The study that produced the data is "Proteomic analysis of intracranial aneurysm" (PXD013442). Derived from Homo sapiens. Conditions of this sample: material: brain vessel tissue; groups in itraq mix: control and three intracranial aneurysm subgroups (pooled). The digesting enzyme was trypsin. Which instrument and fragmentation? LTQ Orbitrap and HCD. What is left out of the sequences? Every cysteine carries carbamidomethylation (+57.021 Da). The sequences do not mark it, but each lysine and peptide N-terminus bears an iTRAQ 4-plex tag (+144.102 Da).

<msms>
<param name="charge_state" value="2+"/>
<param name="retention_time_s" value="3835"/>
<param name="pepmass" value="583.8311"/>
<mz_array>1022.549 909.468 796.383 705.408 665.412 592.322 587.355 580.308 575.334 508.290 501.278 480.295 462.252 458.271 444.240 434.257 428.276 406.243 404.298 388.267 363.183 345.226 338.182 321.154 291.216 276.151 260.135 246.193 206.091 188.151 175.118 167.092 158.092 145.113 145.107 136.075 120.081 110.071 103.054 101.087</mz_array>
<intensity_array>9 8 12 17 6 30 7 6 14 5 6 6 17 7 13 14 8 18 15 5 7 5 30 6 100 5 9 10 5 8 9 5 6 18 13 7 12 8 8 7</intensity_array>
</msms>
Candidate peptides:
- LISEIEYR | high
Mods: only the fixed ones | Formula: C50[13C]3H87N12[15N]O16 | Theoretical neutral mass: 1165.6465 Da | Bond coverage: 5 of 7 | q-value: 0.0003 | Source protein: Palladin (PALLD, Q8WX93) | Position in protein: 968-975
Annotation: 136.075 (immonium Y) | 158.092 (y1-NH3) | 175.118 (y1) | 321.154 (y2-NH3) | 338.182 (y2) | 580.308 (y4) | 587.355 (b4) | 796.383 (y6) | 909.468 (y7)
Apparently also in the isolation window: MSVIWDK, 2+, precursor 583.83. Ions: 291.216 (y1) | 363.183 (b2) | 406.243 (y2) | 462.252 (b3) | 575.334 (b4) | 592.322 (y3) | 705.408 (y4)